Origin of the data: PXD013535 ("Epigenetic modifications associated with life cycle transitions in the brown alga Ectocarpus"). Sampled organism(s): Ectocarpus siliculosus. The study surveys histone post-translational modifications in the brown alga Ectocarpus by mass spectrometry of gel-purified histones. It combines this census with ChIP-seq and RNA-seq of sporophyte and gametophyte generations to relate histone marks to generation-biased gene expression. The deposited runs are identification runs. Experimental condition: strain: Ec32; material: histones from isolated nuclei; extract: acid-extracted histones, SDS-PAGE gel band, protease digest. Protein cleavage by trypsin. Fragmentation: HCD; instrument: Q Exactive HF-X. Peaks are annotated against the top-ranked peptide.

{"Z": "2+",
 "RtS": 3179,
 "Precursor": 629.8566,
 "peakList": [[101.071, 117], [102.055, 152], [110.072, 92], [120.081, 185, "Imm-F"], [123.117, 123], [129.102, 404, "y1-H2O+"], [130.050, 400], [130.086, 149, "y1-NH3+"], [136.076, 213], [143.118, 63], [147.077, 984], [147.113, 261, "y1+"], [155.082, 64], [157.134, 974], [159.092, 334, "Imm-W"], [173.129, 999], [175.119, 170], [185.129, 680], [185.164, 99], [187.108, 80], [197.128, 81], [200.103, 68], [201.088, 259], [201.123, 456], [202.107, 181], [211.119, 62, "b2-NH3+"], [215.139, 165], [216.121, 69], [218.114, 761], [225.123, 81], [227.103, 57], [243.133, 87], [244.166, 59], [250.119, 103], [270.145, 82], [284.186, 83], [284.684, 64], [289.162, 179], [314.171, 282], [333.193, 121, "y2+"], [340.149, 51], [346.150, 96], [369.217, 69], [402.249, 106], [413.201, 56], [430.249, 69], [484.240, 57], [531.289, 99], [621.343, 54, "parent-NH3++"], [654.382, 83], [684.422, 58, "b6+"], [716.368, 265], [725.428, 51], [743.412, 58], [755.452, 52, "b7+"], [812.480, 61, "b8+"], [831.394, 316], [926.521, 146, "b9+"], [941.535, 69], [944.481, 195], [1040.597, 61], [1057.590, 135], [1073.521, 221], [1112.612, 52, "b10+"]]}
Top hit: ARVPFIAGNWK (85%) or something unlisted (15%)
Modifications: none | Mass error: +0.3 ppm | Cleavages seen: 5 of 10 | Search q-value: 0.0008 | Protein's organism: Ectocarpus siliculosus | Termini: one end was not made by the enzyme | Residues the ladder does not order: A1-I6